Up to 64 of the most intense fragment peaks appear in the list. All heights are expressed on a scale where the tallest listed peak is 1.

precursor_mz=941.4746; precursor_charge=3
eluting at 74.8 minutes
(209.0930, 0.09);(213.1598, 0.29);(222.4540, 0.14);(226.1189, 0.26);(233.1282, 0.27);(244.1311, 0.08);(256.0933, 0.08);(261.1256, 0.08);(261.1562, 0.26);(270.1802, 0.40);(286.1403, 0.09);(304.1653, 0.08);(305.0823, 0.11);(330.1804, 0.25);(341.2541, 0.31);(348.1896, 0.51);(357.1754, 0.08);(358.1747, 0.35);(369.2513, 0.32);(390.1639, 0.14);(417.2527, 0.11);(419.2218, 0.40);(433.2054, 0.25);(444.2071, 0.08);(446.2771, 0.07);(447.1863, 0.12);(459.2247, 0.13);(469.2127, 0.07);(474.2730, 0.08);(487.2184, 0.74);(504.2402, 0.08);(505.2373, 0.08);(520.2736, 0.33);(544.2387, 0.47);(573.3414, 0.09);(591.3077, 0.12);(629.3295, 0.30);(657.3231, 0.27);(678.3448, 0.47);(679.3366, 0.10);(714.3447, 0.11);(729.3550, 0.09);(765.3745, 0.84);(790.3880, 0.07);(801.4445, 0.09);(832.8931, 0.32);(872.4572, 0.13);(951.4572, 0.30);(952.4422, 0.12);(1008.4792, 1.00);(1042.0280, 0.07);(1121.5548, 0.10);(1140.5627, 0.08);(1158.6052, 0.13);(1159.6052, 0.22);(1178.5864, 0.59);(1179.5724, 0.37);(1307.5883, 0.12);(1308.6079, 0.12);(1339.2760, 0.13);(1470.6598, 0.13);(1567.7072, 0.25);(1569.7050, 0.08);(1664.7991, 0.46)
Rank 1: IVGVFGLDASAQPPYEGLGWSSATASNK, 99%
Modified residues: none
Precursor error: +3.4 ppm
Intensity explained: 77%
Backbone bonds with an ion: 18 of 27
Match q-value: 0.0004
Precursor neutral mass: 2821.402 Da
Stretches of unproven order: I1-V2, F5-G6, L7-D8, A9-Q12, Y15-E16, N27-K28
Peak annotations: b2 = 213.1598, internal-QP = 226.1189, internal-PY-CO = 233.1282, y2-NH3 = 244.1311, internal-PY = 261.1256, y2 = 261.1562, b3 = 270.1802, internal-GLD = 286.1403, internal-GVF = 304.1653, y3-H2O = 330.1804, a4 = 341.2541, y3 = 348.1896, internal-GLDA = 357.1754, internal-PPY = 358.1747, b4 = 369.2513, internal-PYE = 390.1639, internal-VFGL = 417.2527, y4 = 419.2218, internal-FGLD = 433.2054, internal-PYEG = 447.1863, internal-PPYE = 487.2184, y5 = 520.2736, internal-PPYEG = 544.2387, b6 = 573.3414, y6 = 591.3077, internal-PPYEGL = 657.3231, y7 = 678.3448, y8 = 765.3745, b8 = 801.4445, y16++ = 832.8931, y9 = 951.4572, y10 = 1008.4792, y11 = 1121.5548, b12 = 1158.6052, y12 = 1178.5864, y14 = 1470.6598, y16 = 1664.7991

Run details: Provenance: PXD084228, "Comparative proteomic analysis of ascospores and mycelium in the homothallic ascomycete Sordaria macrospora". Source species: Sordaria macrospora. Conditions of this sample: genotype: wild type; medium: SWG medium. enzyme=trypsin. These are HCD spectra acquired on Q Exactive HF.